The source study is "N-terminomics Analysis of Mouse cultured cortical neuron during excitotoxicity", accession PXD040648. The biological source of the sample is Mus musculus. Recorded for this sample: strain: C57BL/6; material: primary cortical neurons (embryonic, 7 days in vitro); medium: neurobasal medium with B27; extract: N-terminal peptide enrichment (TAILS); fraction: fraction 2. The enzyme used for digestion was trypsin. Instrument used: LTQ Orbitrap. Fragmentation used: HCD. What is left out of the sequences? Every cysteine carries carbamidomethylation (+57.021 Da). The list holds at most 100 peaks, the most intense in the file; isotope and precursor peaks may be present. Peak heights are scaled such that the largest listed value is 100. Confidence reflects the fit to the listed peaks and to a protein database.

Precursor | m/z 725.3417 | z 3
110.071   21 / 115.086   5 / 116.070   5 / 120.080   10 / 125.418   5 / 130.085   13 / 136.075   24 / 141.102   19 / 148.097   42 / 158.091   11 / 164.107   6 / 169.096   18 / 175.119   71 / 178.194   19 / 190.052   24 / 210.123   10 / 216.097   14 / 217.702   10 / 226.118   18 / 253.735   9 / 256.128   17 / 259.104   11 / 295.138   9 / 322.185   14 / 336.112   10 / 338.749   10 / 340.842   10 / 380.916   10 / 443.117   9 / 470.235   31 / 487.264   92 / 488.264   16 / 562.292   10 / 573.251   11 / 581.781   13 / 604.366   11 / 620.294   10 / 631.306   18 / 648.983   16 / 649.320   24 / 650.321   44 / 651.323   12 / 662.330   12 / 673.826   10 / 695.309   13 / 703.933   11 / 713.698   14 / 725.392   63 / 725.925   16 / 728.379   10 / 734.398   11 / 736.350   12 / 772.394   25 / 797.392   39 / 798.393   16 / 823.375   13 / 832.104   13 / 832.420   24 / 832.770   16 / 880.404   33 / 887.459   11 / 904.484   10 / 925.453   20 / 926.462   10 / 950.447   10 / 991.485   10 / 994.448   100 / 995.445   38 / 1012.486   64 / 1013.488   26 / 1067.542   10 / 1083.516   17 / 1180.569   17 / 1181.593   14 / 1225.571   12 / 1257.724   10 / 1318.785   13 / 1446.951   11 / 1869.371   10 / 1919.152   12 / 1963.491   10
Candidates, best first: {"K(+28.03)SGSSSSSSGNPASQFYPQSR": "80%"}
Measured neutral mass: 2173.003 Da
What each peak is:
120.080,immonium F
136.075,immonium Y
141.102,int. PA-CO
158.091,y1-NH3
169.096,int. PA
175.119,y1
216.097,int. SQ
226.118,int. PQ
256.128,int. PAS
259.104,int. SGN
470.235,y4-NH3
487.264,y4
488.264,y4 isotope
562.292,b6
573.251,b13-NH3++
581.781,b13++
631.306,b7-H2O
649.320,b7
650.321,y5
651.323,y5 isotope
736.350,b8
797.392,y6
798.393,y6 isotope
823.375,b9
880.404,b10
925.453,y7
926.462,y7 isotope
994.448,b11
995.445,b11 isotope
1012.486,y8
1013.488,y8 isotope
1083.516,y9
1180.569,y10